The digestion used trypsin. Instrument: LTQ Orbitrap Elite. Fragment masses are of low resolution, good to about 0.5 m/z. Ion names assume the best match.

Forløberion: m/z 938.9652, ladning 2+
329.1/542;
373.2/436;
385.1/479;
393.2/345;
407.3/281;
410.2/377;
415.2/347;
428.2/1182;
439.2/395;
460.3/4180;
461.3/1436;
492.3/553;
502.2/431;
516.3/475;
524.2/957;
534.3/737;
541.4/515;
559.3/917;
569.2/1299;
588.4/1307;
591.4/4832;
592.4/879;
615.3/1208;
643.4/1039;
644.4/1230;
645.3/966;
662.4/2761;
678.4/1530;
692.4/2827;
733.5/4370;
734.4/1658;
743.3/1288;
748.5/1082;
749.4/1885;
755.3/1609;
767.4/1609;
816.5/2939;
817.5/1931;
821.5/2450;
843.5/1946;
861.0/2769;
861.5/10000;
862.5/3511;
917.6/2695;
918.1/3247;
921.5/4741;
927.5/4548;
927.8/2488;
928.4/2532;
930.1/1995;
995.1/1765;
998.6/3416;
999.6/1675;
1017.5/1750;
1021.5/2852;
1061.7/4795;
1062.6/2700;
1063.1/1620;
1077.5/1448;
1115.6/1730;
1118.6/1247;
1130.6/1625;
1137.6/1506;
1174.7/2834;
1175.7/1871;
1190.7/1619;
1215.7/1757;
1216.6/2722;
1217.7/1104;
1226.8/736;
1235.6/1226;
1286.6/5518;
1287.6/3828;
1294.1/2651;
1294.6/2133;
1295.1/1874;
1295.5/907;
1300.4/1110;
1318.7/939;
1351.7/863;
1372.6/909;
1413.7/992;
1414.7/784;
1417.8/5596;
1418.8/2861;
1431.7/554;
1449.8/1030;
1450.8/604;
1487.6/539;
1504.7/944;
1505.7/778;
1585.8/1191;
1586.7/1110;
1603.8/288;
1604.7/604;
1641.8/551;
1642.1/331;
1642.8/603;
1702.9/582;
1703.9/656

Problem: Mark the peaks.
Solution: 329.1 = b3, 373.2 = y3, 410.2 = b4-H2O, 428.2 = b4, 460.3 = y4, 461.3 = y4+i, 541.4 = b5-H2O, 559.3 = b5, 591.4 = y5, 592.4 = y5+i, 644.4 = y6-H2O, 662.4 = y6, 733.5 = y7, 734.4 = y7+i, 816.5 = b7, 817.5 = b7+i, 843.5 = y8-H2O, 861.0 = y16^2, 861.5 = y8, 862.5 = y8+i, 930.1 = parent-H2O^2, 998.6 = b9-H2O, 1061.7 = y10, 1062.6 = y10+i, 1190.7 = y11, 1215.7 = b11, 1286.6 = b12, 1287.6 = b12+i, 1318.7 = y12, 1417.8 = b13, 1418.8 = b13+i, 1431.7 = y13-H2O, 1449.8 = y13, 1450.8 = y13+i, 1487.6 = b14-NH3, 1504.7 = b14, 1505.7 = b14+i, 1585.8 = b15-H2O, 1586.7 = b15-H2O+i, 1603.8 = b15

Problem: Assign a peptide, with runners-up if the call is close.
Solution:
* [Carbamyl]-LGDVMQESIQAAMSVVR, probability 0.90

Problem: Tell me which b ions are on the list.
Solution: b3, b4, b5, b7, b11, b12, b13, b14 and b15.